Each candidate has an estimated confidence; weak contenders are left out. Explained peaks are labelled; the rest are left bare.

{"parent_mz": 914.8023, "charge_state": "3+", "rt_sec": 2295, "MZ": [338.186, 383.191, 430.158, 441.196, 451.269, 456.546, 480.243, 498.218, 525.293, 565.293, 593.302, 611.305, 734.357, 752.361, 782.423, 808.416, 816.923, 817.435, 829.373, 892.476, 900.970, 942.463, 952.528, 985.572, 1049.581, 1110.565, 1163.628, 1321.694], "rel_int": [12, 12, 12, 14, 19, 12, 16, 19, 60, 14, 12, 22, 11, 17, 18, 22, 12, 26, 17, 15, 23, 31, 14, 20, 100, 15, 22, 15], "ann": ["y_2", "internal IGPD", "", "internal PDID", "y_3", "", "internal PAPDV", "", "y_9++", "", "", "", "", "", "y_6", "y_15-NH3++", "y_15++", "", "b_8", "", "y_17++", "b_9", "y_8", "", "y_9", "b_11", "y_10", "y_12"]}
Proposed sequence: SMIGPDIDIPAPDVGTNPGIM[Oxidation]ALLYR (90%)
Modifications: oxidation on M21
Elemental formula: C121H196N30O38S2
Monoisotopic mass: 2741.3768 Da
Precursor error: +3.0 ppm
Share of listed intensity explained: 70%
Cleavages seen: 10 of 25

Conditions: Source organism: Myxococcus xanthus. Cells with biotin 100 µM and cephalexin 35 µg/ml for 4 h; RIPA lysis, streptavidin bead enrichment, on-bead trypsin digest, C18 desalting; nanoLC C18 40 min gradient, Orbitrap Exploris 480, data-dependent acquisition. Experimental condition: material: cells; treatment: biotin 100 µM and cephalexin 35 µg/ml; time: 4 h; medium: 1% CTT liquid medium; extract: streptavidin enrichment of biotinylated proteins, on-bead tryptic digest. Digestion was done with trypsin. How were the spectra acquired? On Orbitrap Exploris 480, using HCD.